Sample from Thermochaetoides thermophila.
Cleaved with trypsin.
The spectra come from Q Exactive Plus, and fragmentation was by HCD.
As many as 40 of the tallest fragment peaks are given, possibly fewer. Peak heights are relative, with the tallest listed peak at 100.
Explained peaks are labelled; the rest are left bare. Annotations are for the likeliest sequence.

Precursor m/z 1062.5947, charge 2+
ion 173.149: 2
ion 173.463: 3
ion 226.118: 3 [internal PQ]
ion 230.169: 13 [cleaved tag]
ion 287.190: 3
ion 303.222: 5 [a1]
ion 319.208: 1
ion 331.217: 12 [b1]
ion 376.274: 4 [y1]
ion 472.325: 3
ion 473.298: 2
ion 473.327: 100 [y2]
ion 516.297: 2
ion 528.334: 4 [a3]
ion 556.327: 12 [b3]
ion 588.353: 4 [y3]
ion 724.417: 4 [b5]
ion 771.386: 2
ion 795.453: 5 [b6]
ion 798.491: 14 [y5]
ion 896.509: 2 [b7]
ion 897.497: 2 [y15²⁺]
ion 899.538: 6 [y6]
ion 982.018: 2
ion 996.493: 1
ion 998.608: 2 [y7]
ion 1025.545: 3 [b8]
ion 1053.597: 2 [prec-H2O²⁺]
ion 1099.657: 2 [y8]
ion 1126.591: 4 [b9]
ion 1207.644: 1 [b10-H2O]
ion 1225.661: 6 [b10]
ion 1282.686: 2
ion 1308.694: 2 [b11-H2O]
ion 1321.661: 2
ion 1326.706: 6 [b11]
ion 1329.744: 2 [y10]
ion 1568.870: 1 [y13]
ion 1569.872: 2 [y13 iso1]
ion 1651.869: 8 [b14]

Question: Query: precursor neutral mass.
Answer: A neutral mass of 2123.175 Da follows from (m/z − 1.00728) × 2.

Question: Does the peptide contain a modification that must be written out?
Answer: Yes, the following: a TMT 6/10/11-plex tag on the N-terminus and a TMT 6/10/11-plex tag on K16.

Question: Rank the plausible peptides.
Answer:
1) [TMT6plex]-TPQPAATETVTPLDPK[TMT6plex] (confidence 0.99)

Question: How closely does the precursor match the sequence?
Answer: The mass error is -6.2 ppm, as the calculated m/z is 1062.6013.

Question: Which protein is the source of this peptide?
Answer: Uncharacterized protein (CTHT_0044120, G0S908, Chaetomium thermophilum), residues 54 to 69.

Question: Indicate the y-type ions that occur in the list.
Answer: y1, y2, y3, y5, y6, y7, y8, y10, y13 and y15.

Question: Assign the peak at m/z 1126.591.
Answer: The peak at m/z 1126.591 belongs to b9, i.e. the first 9 residues (TPQPAATET), charge 1+.